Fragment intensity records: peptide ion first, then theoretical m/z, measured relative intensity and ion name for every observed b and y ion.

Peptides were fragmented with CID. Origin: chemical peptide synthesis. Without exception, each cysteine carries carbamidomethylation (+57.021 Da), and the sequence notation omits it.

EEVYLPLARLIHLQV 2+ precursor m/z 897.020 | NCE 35
496.288 200 y4
580.369 67 y10++
634.308 67 b5
717.909 533 b12++
722.456 67 y6
767.977 200 y13++
774.451 733 b13++
838.480 799 b14++
878.557 400 y7
1159.731 999 y10
1184.667 67 b10
1272.815 67 y11
1297.751 466 b11
1434.810 133 b12
1435.878 133 y12
1547.894 67 b13

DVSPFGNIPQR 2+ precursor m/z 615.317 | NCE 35
215.103 40 b2
302.135 80 b3
303.178 20 y2
399.187 10 b4
400.230 609 y3
416.227 10 y7++
464.754 999 y8++
508.270 899 y9++
513.314 60 y4
546.256 20 b5
603.277 20 b6
627.357 30 y5
684.379 70 y6
717.320 30 b7
830.404 300 b8
831.447 130 y7
928.500 290 y8
1015.532 110 y9
1055.516 20 b10

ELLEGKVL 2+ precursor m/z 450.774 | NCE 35
132.102 80 y1
231.170 80 y2
243.134 340 b2
329.710 310 y6++
356.218 60 b3
359.265 120 y3
385.226 20 b7++
386.252 10 y7++
416.287 999 y4
485.261 70 b4
542.282 10 b5
545.329 460 y5
658.413 280 y6
670.377 40 b6
769.445 150 b7

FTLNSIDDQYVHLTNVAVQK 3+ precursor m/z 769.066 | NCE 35
249.123 60 b2
275.171 10 y2
362.207 10 b3
374.240 10 y3
445.277 30 y4
476.250 50 b4
505.293 70 y9++
544.345 20 y5
554.827 40 y10++
563.282 60 b5
636.359 70 y11++
658.388 110 y6
676.366 30 b6
700.388 110 y12++
717.338 30 b12++
757.902 320 y13++
759.436 110 y7
791.393 30 b7
815.415 869 y14++
872.520 629 y8
906.420 90 b8
915.473 679 y16++
930.960 10 b16++
966.479 20 b17++
972.495 949 y17++
1009.579 50 y9
1029.037 999 y18++
1034.479 20 b9
1080.042 130 b19++
1108.647 10 y10

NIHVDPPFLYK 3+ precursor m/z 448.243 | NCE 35
147.113 10 y1
183.100 20 b3++
212.134 20 y3++
228.134 40 b2
290.148 360 b5++
310.176 80 y2
334.194 210 y5++
338.674 230 b6++
365.193 50 b3
382.721 999 y6++
387.201 320 b7++
423.260 350 y3
440.234 50 y7++
460.735 80 b8++
464.262 50 b4
517.277 50 b9++
558.298 639 y9++
570.329 539 y4
579.289 569 b5
598.809 30 b10++
614.840 240 y10++
667.381 509 y5
676.341 190 b6
764.434 330 y6
879.461 20 y7
920.462 10 b8

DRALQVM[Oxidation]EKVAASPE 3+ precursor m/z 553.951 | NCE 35
245.113 260 y2
332.145 90 y3
403.182 20 y4
415.716 20 y8++
456.257 20 b4
480.234 30 b8++
489.234 10 y9++
538.768 30 y10++
544.282 80 b9++
573.288 10 y6
584.315 40 b5
593.816 40 b10++
629.335 90 b11++
664.853 170 b12++
683.383 50 b6
694.858 20 y13++
708.369 999 b13++
756.896 60 b14++
830.419 30 b7
959.461 30 b8

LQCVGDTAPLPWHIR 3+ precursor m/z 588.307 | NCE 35
242.150 90 b2
354.701 70 y5++
402.181 40 b3
425.262 20 y3
459.769 130 y7++
495.288 20 y8++
501.249 30 b4
545.811 40 y9++
558.270 10 b5
603.325 10 y10++
631.836 160 y11++
673.297 20 b6
681.370 90 y12++
708.394 150 y5
761.385 999 y13++
774.345 20 b7
825.414 20 y14++
845.382 70 b8
918.531 100 y7
1055.519 10 b10

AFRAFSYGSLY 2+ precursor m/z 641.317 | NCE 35
182.081 15 y1
219.113 15 b2
295.165 162 y2
297.163 15 b5++
375.214 118 b3
382.197 44 y3
422.211 15 b7++
439.219 103 y4
446.251 44 b4
450.722 15 b8++
494.238 147 b9++
532.264 220 y9++
550.780 999 b10++
593.319 323 b5
602.282 191 y5
605.798 44 y10++
680.352 235 b6
689.314 206 y6
836.383 44 y7
843.415 294 b7
900.436 132 b8
907.420 88 y8
987.468 500 b9
1063.521 29 y9
1100.552 426 b10

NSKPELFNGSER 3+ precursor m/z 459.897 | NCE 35
175.119 60 y1
202.082 30 b2
281.633 60 y5++
304.162 20 y2
330.177 20 b3
335.182 50 b6++
355.167 150 y6++
391.194 50 y3
408.716 170 b7++
411.709 40 y7++
427.230 20 b4
448.215 999 y4
465.738 10 b8++
524.757 90 y9++
556.273 60 b5
562.258 380 y5
588.804 150 y10++
602.286 190 b11++
632.320 70 y11++
669.357 270 b6
709.326 30 y6
816.425 70 b7

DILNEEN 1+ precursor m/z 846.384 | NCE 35
262.103 20 y2
342.202 40 b3
391.146 40 y3
456.245 110 b4
505.189 250 y4
585.288 709 b5
618.273 450 y5
714.330 999 b6
731.357 20 y6